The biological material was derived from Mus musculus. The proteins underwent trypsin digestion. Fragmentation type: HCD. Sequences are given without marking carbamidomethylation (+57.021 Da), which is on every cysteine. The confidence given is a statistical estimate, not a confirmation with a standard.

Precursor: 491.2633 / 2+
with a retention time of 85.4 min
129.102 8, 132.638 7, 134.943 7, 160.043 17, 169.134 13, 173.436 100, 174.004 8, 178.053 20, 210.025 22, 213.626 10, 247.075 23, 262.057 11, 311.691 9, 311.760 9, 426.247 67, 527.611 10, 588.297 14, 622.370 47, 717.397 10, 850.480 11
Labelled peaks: {"y4^2": 213.626, "b2": 247.075, "y6^2": 311.691, "y4": 426.247, "y6": 622.370, "y8": 850.480}
Match: MDLPVPPGR (99%)
PTMs: none
Molecular formula: C43H72N12O12S
Theoretical neutral mass: 980.5113 Da
Precursor mass error: +0.7 ppm
Matched intensity: 40%
Backbone bonds with an ion: 4 of 8